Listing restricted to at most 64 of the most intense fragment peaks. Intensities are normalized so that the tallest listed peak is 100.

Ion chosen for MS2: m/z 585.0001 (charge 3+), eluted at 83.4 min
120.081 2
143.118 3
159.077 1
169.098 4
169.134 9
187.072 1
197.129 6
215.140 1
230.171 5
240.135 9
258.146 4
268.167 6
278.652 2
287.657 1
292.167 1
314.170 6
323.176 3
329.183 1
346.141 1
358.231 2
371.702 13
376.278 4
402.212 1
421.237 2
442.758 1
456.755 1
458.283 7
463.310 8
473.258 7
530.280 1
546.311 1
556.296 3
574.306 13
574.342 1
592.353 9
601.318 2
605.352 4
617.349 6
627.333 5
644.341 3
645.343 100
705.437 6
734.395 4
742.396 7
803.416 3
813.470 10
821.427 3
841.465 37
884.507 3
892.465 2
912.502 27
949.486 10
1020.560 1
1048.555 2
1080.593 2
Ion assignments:
376.278 y1 +K(tmt)
463.310 y2 +S
592.353 y3 +E
705.437 y4 +I
458.283 b1 +(tmt)-K(succ)
605.352 b2 +F
734.395 b3 +E
821.427 b4 +S
892.465 b5 +A
949.486 b6 +G
1048.555 b7 +V
574.342 y3-H2O
803.416 b4-H2O
402.212 b4-H2O++
1020.560 a7
120.081 imm(F)
230.171 whole tag
Suggested sequence: (tmt)-K(succ)FESAGVIESK(tmt), 90%
Modified residues: a TMT 6/10/11-plex tag on the N-terminus, succinylation on K1 and a TMT 6/10/11-plex tag on K11
Molecular formula: C73[13C]8H131N15[15N]2O25
Calculated monoisotopic mass: 1751.9711 Da
Bond coverage: 10 of 10
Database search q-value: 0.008
Organism: Desulfitobacterium hafniense
Neutral mass: 1751.978 Da

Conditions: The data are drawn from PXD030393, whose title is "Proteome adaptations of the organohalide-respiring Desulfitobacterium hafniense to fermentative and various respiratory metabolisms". organism=Desulfitobacterium hafniense DCB-2. Recorded for this sample: strain: DCB-2; material: cells; extract: OFF-Gel peptide fraction; fraction: 01. The digestion used trypsin. Spectra were acquired by HCD fragmentation; the instrument was Orbitrap Fusion Lumos.